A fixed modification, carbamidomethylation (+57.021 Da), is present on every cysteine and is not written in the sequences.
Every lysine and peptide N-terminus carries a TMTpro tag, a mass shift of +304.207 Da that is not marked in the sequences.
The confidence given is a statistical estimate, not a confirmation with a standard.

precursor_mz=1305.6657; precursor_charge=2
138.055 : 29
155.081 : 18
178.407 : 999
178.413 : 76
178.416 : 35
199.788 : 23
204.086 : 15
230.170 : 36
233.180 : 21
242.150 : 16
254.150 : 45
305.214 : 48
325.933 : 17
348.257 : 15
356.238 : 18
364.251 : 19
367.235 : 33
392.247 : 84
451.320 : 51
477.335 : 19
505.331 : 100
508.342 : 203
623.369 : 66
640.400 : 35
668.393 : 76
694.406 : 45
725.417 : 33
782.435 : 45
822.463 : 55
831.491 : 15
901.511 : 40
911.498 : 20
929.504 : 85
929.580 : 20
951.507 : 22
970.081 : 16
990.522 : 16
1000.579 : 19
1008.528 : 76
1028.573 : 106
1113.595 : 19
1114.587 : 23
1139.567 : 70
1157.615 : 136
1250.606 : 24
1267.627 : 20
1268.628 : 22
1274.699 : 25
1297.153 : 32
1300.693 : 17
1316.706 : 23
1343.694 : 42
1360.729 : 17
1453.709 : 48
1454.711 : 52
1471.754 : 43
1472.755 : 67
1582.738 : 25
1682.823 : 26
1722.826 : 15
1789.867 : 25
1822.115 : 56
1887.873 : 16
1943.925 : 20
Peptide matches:
1. SLYGGFVEWQMGEQADGK (0.99)
Mods: only the fixed ones
Elemental formula: C105[13C]14H178N24[15N]4O35S
Monoisotopic mass: 2609.3081 Da
Neutral mass: 2609.317 Da
Residues the ladder does not order: none
Peak assignments:
mz,ion
305.214,whole tag
364.251,a1
392.247,b1
451.320,y1
477.335,a2
505.331,b2
508.342,y2
623.369,y3
640.400,a3
668.393,b3
694.406,y4
725.417,b4
782.435,b5
822.463,y5
901.511,a6
911.498,b6-H2O
929.504,b6
951.507,y6
990.522,y7-H2O
1000.579,a7
1008.528,y7
1028.573,b7
1139.567,y8
1157.615,b8
1250.606,y9-NH3
1267.627,y9
1268.628,y9+i
1297.153,p-NH3²⁺
1343.694,b9
1453.709,y10
1454.711,y10+i
1471.754,b10
1472.755,b10+i
1582.738,y11

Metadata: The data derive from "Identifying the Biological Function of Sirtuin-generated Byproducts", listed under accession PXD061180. Taxonomy: Homo sapiens. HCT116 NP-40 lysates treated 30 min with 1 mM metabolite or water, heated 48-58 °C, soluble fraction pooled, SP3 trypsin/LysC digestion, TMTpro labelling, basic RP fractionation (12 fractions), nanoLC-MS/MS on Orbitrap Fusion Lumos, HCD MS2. Experimental condition: strain: HCT116; material: cell lysate; extract: soluble fraction after 48-58 °C heat gradient; multiplexed treatments: water control, O-acetyl-ADP-ribose, ADP-ribose, nicotinamide, NAD, AMP (1 mM each). Enzyme: trypsin. Spectra from Orbitrap Fusion Lumos, fragmentation method HCD.